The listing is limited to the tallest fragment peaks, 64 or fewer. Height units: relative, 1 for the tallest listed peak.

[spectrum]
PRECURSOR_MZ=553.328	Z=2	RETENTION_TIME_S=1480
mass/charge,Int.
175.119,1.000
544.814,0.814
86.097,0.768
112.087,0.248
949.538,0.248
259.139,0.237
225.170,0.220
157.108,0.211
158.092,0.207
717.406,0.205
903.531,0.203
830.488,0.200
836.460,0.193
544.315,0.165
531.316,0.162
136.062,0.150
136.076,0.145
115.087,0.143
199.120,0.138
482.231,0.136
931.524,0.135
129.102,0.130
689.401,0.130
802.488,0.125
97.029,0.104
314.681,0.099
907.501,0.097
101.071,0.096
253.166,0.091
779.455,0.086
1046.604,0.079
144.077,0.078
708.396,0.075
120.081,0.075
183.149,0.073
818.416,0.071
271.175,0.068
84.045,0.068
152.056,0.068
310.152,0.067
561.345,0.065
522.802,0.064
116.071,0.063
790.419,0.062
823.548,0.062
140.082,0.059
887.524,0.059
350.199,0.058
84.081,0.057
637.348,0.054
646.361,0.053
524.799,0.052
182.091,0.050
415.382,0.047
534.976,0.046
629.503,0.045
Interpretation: RLFQTAITR (prob. 99%)
Modifications: none; Molecular formula: C49H84N16O13; Share of listed intensity explained: 65%; Species: Homo sapiens
Ion assignments: 175.12: y_1 +R, 561.35: y_5, 689.40: y_6 +Q, 836.46: y_7 +F, 949.54: y_8 +L, 646.36: b_5, 717.41: b_6 +A, 830.49: b_7 +I, 931.52: b_8 +T, 157.11: y_1-H2O, 158.09: y_1-NH3, 259.14: y_2-NH3, 253.17: b_2-NH3, 314.68: b_5-H2O^2, 350.20: b_6-H2O^2, 802.49: a_7, 544.32: prec-H2O^2, 544.81: prec-NH3^2, 84.05: imm Q-NH3, 86.10: imm L/I, 101.07: imm Q, 112.09: imm R-NH3, 120.08: imm F

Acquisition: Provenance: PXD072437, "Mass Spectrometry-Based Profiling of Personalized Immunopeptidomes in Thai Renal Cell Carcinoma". Species: Homo sapiens. Sample details: material: kidney tumour tissue; clinical group: renal cell carcinoma; extract: HLA class I immunopeptides (W6/32 immunoprecipitation); fraction: 2. Prep note: protease digestion skipped. Instrument of acquisition: Q Exactive HF.